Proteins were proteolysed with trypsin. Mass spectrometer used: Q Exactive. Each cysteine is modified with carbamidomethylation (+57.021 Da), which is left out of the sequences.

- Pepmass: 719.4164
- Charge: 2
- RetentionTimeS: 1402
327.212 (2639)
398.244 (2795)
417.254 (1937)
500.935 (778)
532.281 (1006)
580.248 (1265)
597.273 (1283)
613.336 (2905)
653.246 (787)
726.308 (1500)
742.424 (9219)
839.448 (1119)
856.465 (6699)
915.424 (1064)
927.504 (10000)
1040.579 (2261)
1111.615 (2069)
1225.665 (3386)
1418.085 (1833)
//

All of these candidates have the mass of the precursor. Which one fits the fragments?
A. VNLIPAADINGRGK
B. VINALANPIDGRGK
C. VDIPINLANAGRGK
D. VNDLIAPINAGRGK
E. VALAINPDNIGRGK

Candidate B: VINALANPIDGRGK. Counting the matched b and y ions gives 2 for A, 10 for B, 1 for C, 1 for D and 2 for E.

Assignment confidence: almost certain, 99%
Explained peaks:
- b4, 398.244
- y4, 417.254
- y5, 532.281
- y12^2, 613.336
- y7, 742.424
- y8-NH3, 839.448
- y8, 856.465
- y9, 927.504
- y10, 1040.579
- y11, 1111.615
- y12, 1225.665